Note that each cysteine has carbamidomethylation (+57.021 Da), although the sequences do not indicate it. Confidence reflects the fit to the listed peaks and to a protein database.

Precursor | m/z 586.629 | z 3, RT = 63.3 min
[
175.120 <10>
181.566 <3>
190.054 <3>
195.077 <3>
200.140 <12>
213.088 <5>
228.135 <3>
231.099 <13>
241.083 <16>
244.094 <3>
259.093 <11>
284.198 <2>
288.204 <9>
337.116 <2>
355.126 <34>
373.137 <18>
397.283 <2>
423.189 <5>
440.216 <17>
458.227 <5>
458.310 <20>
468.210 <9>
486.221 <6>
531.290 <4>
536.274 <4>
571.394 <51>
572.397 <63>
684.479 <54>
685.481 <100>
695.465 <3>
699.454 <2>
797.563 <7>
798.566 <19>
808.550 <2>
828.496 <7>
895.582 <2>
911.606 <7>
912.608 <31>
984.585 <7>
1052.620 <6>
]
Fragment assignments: 175.120 (y1+), 288.204 (y2+), 531.290 (y5+), 458.227 (y8-NH3++)
Assignment: LWDPK[Acetyl]SGQCLGDALR
Match confidence: possible, 40%
Other contenders: [Acetyl]-LWDPKSGQCLGDALR - unlikely, 20%
The doubt is over which residue is modified.
Observed mass: 1756.865 Da

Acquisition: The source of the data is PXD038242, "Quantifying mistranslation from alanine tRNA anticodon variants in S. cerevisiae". The sample comes from Saccharomyces cerevisiae. Conditions of this sample: material: cells; medium: medium lacking leucine and uracil. The proteins were cleaved with trypsin. Acquired on Orbitrap Eclipse with HCD.